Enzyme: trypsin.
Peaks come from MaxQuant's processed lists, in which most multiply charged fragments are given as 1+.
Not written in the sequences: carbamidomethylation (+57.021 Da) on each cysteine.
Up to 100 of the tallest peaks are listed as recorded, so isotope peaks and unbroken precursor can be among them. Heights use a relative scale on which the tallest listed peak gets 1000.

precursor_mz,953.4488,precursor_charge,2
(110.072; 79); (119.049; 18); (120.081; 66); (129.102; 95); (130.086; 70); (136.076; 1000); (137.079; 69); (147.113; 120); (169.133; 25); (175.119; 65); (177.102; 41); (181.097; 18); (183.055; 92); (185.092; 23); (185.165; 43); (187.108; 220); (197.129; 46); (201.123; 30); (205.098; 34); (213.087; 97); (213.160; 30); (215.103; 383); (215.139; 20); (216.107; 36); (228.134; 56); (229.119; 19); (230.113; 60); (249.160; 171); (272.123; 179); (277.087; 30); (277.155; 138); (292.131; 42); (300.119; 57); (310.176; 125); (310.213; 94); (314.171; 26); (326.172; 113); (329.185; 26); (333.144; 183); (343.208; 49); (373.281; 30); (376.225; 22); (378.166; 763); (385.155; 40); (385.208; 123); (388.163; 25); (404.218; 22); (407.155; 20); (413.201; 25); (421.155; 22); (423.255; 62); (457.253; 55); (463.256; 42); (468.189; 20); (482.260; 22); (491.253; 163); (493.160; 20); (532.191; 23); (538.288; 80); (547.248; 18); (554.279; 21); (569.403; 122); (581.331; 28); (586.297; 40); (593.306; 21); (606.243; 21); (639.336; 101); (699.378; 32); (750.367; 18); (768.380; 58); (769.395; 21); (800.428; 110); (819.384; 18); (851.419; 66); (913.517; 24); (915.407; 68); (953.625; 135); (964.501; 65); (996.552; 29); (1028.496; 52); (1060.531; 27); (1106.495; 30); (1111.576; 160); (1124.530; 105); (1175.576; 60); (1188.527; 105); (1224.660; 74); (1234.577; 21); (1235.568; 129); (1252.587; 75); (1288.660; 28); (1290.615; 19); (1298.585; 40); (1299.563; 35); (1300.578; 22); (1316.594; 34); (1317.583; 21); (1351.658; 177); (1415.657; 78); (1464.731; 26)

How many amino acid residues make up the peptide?
Peptide length = 15 residues.

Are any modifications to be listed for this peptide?
Yes, as follows: oxidation on M9.

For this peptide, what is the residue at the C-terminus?
Lysine [K].

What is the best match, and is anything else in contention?
DVYIVQCLM[Oxidation]ETDLYK (0.99)

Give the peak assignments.
129.10 (y(1)-H2O); 130.09 (y(1)-NH3); 136.08 (imm. Y); 137.08 (imm. Y M+1); 147.11 (y(1)); 185.17 (internal IV-CO); 187.11 (a(2)); 201.12 (internal DL-CO); 213.16 (internal IV); 215.10 (b(2)); 216.11 (b(2) M+1); 228.13 (internal VQ); 229.12 (internal DL); 249.16 (internal YI-CO); 277.09 (internal M[Oxidation]E); 277.16 (internal YI); 310.18 (y(2)); 376.23 (internal VYI); 378.17 (b(3)); 388.16 (internal VQC); 421.16 (internal CLM[Oxidation]); 423.26 (y(3)); 463.26 (a(4)); 491.25 (b(4)); 493.16 (internal M[Oxidation]ETD); 538.29 (y(4)); 639.34 (y(5)); 750.37 (y(6)-H2O); 768.38 (y(6)); 851.42 (y(7)-CH4SO); 915.41 (y(7)); 964.50 (y(8)-CH4SO); 1028.50 (y(8)); 1124.53 (y(9)-CH4SO); 1188.53 (y(9)); 1252.59 (y(10)-CH4SO); 1298.59 (y(10)-H2O); 1299.56 (y(10)-NH3); 1300.58 (y(10)-NH3 M+1); 1316.59 (y(10)); 1351.66 (y(11)-CH4SO); 1415.66 (y(11))